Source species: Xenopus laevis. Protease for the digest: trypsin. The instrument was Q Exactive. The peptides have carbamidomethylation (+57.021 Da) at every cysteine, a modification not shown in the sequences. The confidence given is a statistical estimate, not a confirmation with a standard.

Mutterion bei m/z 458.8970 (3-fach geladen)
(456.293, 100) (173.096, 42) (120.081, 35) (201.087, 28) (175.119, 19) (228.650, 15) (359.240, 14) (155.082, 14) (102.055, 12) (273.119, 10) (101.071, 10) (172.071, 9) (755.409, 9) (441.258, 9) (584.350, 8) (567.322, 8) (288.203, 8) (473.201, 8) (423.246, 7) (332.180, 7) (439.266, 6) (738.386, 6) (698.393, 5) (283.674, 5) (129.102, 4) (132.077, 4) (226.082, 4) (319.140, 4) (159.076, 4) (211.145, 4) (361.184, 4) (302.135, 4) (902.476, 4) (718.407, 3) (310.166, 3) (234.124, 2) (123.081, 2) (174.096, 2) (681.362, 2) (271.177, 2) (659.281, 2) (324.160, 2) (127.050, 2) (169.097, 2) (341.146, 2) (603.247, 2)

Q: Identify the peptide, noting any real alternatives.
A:
- AETGNFGNQPALR (99%)

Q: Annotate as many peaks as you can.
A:
* 101.071 = immonium Q
* 102.055 = immonium E
* 120.081 = immonium F
* 159.076 = internal TG
* 169.097 = internal PA
* 172.071 = internal GN
* 175.119 = y1+
* 201.087 = b2+
* 228.650 = y4++
* 271.177 = y2-NH3+
* 273.119 = internal TGN
* 288.203 = y2+
* 302.135 = b3+
* 319.140 = internal GNF
* 341.146 = b4-H2O+
* 359.240 = y3+
* 439.266 = y4-NH3+
* 456.293 = y4+
* 473.201 = b5+
* 567.322 = y5-NH3+
* 584.350 = y5+
* 603.247 = b6-NH3+
* 659.281 = b7-H2O+
* 681.362 = y6-NH3+
* 698.393 = y6+
* 738.386 = y7-NH3+
* 755.409 = y7+
* 902.476 = y8+

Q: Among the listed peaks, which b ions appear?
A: b2, b3 and b5.